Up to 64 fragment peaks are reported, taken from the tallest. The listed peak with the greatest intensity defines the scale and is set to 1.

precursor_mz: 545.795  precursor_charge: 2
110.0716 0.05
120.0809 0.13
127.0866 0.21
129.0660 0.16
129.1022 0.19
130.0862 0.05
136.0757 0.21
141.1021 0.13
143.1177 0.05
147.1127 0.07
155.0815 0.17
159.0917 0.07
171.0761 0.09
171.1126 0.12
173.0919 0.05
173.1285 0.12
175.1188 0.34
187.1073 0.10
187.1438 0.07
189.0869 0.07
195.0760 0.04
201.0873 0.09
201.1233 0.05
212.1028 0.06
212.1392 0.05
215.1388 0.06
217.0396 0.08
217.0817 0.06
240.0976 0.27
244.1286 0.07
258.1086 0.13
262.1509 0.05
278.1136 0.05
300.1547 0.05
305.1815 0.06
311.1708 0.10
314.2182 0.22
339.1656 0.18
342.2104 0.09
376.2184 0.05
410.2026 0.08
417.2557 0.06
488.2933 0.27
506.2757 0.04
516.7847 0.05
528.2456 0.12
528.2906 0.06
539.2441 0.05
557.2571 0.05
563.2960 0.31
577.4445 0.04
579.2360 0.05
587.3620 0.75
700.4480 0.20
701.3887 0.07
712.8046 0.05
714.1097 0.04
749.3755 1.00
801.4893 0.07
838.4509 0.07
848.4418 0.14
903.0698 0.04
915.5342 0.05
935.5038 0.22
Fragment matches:
y1: 175.1188
y2: 262.1509
y4: 506.2757
y5: 563.2960
y6: 749.3755
y7: 848.4418
b2: 342.2104
b3: 528.2906
a2: 314.2182
imm(W): 159.0917
Suggested sequence: K(gg)VWGMISR
Reliability: secure
Alternative assignments: nothing close
Modified residues: a diglycine remnant of ubiquitin on K1; Formula: C48H79N15O12S; Calculated monoisotopic mass: 1089.5753 Da; Share of listed intensity explained: 29%; Cleavages seen: 6 of 7; Protein's organism: Phaffia rhodozyma; Neutral mass: 1089.575 Da

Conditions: Species of origin: Phaffia rhodozyma. Sample conditions: strain: CBS 6938; material: cells; time: 12 h culture; extract: K-ε-GG ubiquitin remnant peptide enrichment. The digestion used trypsin. Mass spectrometer Q Exactive HF-X, fragmentation HCD.